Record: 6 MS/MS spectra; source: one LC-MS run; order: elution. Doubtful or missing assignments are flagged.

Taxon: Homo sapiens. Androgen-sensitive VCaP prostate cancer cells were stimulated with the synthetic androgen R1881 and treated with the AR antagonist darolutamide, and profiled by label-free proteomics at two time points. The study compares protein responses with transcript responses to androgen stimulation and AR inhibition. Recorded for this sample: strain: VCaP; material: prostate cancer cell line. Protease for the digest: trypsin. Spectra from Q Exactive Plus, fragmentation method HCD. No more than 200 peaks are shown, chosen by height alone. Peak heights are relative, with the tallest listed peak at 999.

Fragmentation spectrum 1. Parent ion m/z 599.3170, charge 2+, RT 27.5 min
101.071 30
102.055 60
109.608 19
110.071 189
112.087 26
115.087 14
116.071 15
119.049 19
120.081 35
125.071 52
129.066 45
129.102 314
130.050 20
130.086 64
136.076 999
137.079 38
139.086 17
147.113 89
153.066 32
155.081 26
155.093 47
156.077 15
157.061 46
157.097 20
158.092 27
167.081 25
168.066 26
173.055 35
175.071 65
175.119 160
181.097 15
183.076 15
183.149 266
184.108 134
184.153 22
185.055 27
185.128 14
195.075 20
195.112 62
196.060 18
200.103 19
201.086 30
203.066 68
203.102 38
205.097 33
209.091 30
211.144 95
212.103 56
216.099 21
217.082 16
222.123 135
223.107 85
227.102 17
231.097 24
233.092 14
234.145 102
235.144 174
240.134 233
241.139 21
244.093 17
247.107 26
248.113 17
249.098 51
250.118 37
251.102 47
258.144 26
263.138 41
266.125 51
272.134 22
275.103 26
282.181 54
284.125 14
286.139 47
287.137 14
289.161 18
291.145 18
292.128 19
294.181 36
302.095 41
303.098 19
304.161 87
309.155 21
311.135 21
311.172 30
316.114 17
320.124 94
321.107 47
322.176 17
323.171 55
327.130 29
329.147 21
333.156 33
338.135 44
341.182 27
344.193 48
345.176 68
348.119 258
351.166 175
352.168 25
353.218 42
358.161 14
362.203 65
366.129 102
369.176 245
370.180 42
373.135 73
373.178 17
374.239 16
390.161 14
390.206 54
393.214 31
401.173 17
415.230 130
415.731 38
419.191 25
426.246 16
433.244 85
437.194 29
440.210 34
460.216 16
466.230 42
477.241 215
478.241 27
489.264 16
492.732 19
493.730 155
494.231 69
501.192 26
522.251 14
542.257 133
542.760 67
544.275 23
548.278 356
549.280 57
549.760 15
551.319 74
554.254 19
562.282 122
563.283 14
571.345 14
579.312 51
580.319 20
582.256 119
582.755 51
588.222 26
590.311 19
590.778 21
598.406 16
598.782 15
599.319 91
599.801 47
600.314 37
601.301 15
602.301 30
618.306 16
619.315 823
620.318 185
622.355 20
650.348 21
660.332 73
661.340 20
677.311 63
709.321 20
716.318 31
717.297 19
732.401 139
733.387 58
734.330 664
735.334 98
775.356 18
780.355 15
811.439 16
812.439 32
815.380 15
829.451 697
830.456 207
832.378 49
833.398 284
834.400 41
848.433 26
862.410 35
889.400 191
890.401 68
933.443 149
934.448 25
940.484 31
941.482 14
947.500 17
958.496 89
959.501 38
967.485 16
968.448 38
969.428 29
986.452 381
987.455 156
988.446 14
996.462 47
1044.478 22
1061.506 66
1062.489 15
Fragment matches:
- 175.12: y1 +R
- 289.16: y2 +N
- 390.21: y3 +T
- 477.24: y4 +S
- 548.28: y5 +A
- 619.32: y6 +A
- 732.40: y7 +I
- 829.45: y8 +P
- 415.23: y8++
- 958.50: y9 +E
- 240.13: b2 +E[-18.0106]K
- 369.18: b3 +E
- 466.23: b4 +P
- 579.31: b5 +I
- 650.35: b6 +A
- 158.09: y1-NH3
- 272.13: y2-NH3
- 460.22: y4-NH3
- 601.30: y6-H2O
- 811.44: y8-H2O
- 940.48: y9-H2O
- 222.12: b2-H2O
- 223.11: b2-NH3
- 351.17: b3-H2O
- 562.28: b5-NH3
- 341.18: a3
- 551.32: a5
- 622.36: a6
- 590.31: p-H2O++
- 282.18: internal PIA
- 353.22: internal PIAA
- 102.06: Imm-E
- 112.09: Imm-R-NH3
- 241.14: b2 M+1
- 352.17: b3-H2O M+1
- 370.18: b3 M+1
- 415.73: y8++ M+1
- 478.24: y4 M+1
- 549.28: y5 M+1
- 563.28: b5-NH3 M+1
- 580.32: b5 M+1
- 620.32: y6 M+1
- 830.46: y8 M+1
- 941.48: y9-H2O M+1
- 959.50: y9 M+1
Top candidate: E[-18.0106]KEPIAASTNR (strong)
Monoisotopic mass: 1196.6149 Da | Neutral mass: 1196.619 Da | Stretches of unproven order: E1-K2

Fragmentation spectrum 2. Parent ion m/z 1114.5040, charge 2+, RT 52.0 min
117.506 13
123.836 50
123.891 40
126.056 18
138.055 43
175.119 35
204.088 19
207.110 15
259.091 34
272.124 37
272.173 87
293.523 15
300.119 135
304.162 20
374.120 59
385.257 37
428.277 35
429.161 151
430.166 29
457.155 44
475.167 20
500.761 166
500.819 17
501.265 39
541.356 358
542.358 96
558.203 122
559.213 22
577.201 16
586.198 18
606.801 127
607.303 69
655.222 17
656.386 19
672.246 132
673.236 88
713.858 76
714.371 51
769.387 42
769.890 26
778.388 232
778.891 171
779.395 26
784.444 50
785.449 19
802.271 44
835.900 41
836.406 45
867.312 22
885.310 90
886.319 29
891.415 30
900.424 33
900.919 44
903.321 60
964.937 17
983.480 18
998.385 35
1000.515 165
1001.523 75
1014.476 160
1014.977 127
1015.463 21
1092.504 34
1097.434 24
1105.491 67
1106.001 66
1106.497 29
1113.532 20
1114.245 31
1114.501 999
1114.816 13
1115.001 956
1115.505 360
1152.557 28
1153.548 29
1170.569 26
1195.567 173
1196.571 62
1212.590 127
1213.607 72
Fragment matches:
- 175.12: y1 +R
- 272.17: y2 +P
- 428.28: y3 +R
- 541.36: y4 +I
- 656.39: y5 +D
- 784.44: y6 +Q
- 1000.52: y8 +SE
- 1212.59: y10 +PD
- 606.80: y10++
- 713.86: y12++ +TI
- 778.39: y13++ +E
- 835.90: y14++ +D
- 900.42: y15++ +E
- 964.94: y16++ +E
- 1014.48: y17++ +V
- 300.12: b3 +[+27.9949]-GDV
- 429.16: b4 +E
- 558.20: b5 +E
- 673.24: b6 +D
- 802.27: b7 +E
- 903.32: b8 +T
- 983.48: y8-NH3
- 1195.57: y10-NH3
- 769.39: y13-H2O++
- 891.42: y15-H2O++
- 655.22: b6-H2O
- 885.31: b8-H2O
- 998.39: b9-H2O
- 272.12: a3
- 1105.49: p-H2O++
- 1114.50: p++
- 259.09: internal EE
- 374.12: internal EED
- 475.17: internal EDET
- 672.25: internal PDSEQD
- 430.17: b4 M+1
- 542.36: y4 M+1
- 607.30: y10++ M+1
- 769.89: y13-H2O++ M+1
- 778.89: y13++ M+1
- 779.40: y13++ M+2
- 785.45: y6 M+1
- 836.41: y14++ M+1
- 886.32: b8-H2O M+1
- 900.92: y15++ M+1
- 1001.52: y8 M+1
- 1014.98: y17++ M+1
- 1106.00: p-H2O++ M+1
- 1106.50: p-H2O++ M+2
- 1115.00: p++ M+1
- 1115.51: p++ M+2
- 1196.57: y10-NH3 M+1
Top candidate: [+27.9949]-GDVEEDETIPDSEQDIRPR (strong)
Monoisotopic mass: 2226.9877 Da | Neutral mass: 2226.993 Da | Stretches of unproven order: G1-D2, P10-D11, S12-E13

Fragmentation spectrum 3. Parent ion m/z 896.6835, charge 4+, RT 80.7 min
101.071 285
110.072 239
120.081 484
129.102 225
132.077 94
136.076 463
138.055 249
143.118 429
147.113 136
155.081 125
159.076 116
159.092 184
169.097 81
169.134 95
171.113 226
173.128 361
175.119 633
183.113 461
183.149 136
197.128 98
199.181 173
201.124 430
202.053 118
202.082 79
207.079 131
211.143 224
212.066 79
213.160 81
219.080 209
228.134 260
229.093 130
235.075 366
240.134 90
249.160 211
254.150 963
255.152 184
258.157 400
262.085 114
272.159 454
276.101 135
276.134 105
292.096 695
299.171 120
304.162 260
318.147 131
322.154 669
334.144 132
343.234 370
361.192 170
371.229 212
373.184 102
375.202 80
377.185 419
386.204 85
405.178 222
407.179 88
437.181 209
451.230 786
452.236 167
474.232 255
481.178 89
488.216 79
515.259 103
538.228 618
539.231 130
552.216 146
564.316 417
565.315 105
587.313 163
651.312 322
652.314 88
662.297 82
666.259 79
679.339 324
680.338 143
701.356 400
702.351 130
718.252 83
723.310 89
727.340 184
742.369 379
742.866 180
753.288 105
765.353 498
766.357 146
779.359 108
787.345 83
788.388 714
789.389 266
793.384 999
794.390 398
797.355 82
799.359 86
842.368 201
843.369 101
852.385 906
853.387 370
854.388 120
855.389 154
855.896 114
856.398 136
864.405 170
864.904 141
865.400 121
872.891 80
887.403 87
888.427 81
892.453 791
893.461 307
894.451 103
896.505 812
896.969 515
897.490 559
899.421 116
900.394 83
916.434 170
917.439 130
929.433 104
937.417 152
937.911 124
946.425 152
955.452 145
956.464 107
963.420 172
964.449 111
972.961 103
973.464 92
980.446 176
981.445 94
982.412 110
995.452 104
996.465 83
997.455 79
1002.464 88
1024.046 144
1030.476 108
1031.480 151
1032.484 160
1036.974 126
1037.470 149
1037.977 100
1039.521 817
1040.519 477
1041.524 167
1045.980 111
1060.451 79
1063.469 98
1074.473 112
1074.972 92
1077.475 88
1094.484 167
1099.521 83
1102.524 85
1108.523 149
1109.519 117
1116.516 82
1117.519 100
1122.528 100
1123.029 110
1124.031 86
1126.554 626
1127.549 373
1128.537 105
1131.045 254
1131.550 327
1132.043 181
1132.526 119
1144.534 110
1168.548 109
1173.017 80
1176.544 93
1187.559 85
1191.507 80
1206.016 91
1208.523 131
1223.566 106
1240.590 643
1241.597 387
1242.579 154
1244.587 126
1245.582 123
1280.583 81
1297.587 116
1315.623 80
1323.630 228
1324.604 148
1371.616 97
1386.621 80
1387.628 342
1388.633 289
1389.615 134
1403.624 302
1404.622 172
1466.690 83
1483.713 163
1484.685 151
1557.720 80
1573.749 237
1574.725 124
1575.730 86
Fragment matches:
- 175.12: y1 +R
- 322.15: y2 +M[+15.9949]
- 437.18: y3 +D
- 538.23: y4 +T
- 651.31: y5 +L
- 765.35: y6 +N
- 852.39: y7 +S
- 980.45: y8 +Q
- 1094.48: y9 +N
- 1208.52: y10 +N
- 201.12: b2 +LS
- 272.16: b3 +A
- 371.23: b4 +V
- 1045.98: b18++
- 1102.52: b19++ +L
- 1131.05: b20++ +G
- 258.16: y2-CH4SO
- 373.18: y3-CH4SO
- 474.23: y4-CH4SO
- 587.31: y5-CH4SO
- 701.36: y6-CH4SO
- 788.39: y7-CH4SO
- 963.42: y8-NH3
- 1144.53: y10-CH4SO
- 1191.51: y10-NH3
- 1223.57: y21-H2O++
- 1280.58: y22-H2O++
- 183.11: b2-H2O
- 254.15: b3-H2O
- 1036.97: b18-H2O++
- 1122.53: b20-NH3++
- 173.13: a2
- 343.23: a4
- 299.17: internal AVQ
- 375.20: internal VQF
- 386.20: internal SAVQ
- 101.07: Imm-Q
- 110.07: Imm-H
- 120.08: Imm-F
- 255.15: b3-H2O M+1
- 539.23: y4 M+1
- 652.31: y5 M+1
- 766.36: y6 M+1
- 789.39: y7-CH4SO M+1
- 853.39: y7 M+1
- 854.39: y7 M+2
- 981.45: y8 M+1
- 1037.47: b18-H2O++ M+1
- 1037.98: b18-H2O++ M+2
- 1123.03: b20-NH3++ M+1
- 1131.55: b20++ M+1
- 1132.04: b20++ M+2
Top candidate: LSAVQFMLNNHTSEHFSFLGINNQSNLTDM[+15.9949]R with an M+2 precursor (very strong)
Monoisotopic mass: 3580.6827 Da | Neutral mass: 3582.705 Da (M+2 peak) | Stretches of unproven order: L1-S2, Q5-F18

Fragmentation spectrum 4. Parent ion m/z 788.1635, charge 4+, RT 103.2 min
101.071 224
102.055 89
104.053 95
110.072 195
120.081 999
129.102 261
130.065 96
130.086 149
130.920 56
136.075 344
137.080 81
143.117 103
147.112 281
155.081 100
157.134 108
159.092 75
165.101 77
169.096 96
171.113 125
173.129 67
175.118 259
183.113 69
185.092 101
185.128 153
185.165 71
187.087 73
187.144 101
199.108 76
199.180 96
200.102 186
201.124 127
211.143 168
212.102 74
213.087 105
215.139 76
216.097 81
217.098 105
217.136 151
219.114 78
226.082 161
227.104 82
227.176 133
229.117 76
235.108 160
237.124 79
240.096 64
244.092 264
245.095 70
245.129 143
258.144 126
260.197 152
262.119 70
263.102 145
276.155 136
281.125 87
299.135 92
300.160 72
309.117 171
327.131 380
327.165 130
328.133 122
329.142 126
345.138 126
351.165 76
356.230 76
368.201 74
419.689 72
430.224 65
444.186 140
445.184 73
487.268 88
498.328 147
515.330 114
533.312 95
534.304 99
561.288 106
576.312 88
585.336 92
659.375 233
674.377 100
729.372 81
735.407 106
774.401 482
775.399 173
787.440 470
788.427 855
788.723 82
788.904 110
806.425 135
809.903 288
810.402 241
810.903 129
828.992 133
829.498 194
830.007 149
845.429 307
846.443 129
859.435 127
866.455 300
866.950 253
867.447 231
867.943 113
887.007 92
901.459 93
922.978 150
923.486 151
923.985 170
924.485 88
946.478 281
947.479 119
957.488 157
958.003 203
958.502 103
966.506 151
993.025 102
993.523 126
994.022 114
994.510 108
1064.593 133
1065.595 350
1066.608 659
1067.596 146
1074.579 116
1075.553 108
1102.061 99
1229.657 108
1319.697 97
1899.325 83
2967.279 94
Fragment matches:
- 147.11: y1 +K
- 276.16: y2 +E
- 659.38: y7
- 774.40: y8 +D
- 845.43: y9 +A
- 946.48: y10 +T
- 829.50: b7
- 809.90: b14++
- 866.46: b15++ +I
- 922.98: b16++ +L
- 966.51: b17++ +S
- 129.10: y1-H2O
- 130.09: y1-NH3
- 258.14: y2-H2O
- 130.07: y2-NH3++
- 957.49: b17-H2O++
- 958.00: b17-NH3++
- 993.03: b18-H2O++
- 244.09: internal ADG
- 345.14: internal TADG
- 101.07: Imm-Q
- 102.06: Imm-E
- 104.05: Imm-M
- 110.07: Imm-H
- 120.08: Imm-F
- 136.08: Imm-Y
- 137.08: Imm-Y M+1
- 245.10: internal ADG M+1
- 775.40: y8 M+1
- 810.40: b14++ M+1
- 810.90: b14++ M+2
- 866.95: b15++ M+1
- 867.45: b15++ M+2
- 867.94: b15++ M+3
- 923.49: b16++ M+1
- 923.99: b16++ M+2
- 924.49: b16++ M+3
- 947.48: y10 M+1
- 958.50: b17-NH3++ M+1
- 993.52: b18-H2O++ M+1
- 994.02: b18-H2O++ M+2
Top candidate: KPLMVLFGDVAM[+15.9949]HYILSAAQTADGGGLVEK with an M+2 precursor (weak); KPLM[+15.9949]VLFGDVAMHYILSAAQTADGGGLVEK with an M+2 precursor (weak)
These differ only in where the modification sits.
Neutral mass: 3148.625 Da (M+2 peak)

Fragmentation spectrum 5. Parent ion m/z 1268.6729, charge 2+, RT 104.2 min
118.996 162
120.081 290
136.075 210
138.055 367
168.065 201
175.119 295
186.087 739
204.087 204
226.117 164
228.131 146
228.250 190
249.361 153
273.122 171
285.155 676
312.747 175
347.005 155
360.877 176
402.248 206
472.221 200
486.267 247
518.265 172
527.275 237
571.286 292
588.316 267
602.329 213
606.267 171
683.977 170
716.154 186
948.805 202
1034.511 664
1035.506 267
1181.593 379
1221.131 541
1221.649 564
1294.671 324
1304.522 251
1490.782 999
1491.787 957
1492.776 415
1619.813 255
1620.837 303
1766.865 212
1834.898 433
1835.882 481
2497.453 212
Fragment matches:
- 175.12: y1 +R
- 402.25: y3 +NI
- 1034.51: y9
- 1181.59: y10 +F
- 1294.67: y11 +L
- 1490.78: y13 +PV
- 1619.81: y14 +E
- 1834.90: y16 +SQ
- 186.09: b2 +GQ
- 285.16: b3 +V
- 588.32: b6 +VGF
- 571.29: b6-NH3
- 120.08: Imm-F
- 1035.51: y9 M+1
- 1491.79: y13 M+1
Top candidate: GQVVGFISQEPVLFGTTIMENIR with an M+1 precursor (strong)
Monoisotopic mass: 2534.3203 Da | Neutral mass: 2535.331 Da (M+1 peak) | Stretches of unproven order: G1-Q2, V4-F6, S8-Q9, P11-V12, G15-E20, N21-I22

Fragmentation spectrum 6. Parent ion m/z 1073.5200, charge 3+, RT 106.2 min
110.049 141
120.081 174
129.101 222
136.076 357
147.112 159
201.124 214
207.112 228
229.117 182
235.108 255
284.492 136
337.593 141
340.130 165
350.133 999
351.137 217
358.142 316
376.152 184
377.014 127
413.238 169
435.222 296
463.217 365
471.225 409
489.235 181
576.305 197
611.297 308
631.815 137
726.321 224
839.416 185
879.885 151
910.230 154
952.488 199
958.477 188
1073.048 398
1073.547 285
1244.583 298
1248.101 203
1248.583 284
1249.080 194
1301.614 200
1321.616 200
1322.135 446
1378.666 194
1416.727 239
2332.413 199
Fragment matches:
- 147.11: y1 +K
- 611.30: y5
- 726.32: y6 +D
- 839.42: y7 +L
- 952.49: y8 +I
- 1244.58: y10 +YE
- 1248.58: y22++
- 1322.14: y23++ +F
- 1378.67: y24++ +L
- 235.11: b2 +AY
- 350.13: b3 +D
- 463.22: b4 +I
- 576.31: b5 +L
- 129.10: y1-H2O
- 207.11: a2
- 435.22: a4
- 201.12: internal DI-CO
- 229.12: internal DI
- 120.08: Imm-F
- 136.08: Imm-Y
- 351.14: b3 M+1
- 1249.08: y22++ M+1
Top candidate: AYDILFGDTPRPAQ[+0.9840]AEDLYEILDSFTEK (moderate)
Neutral mass: 3217.538 Da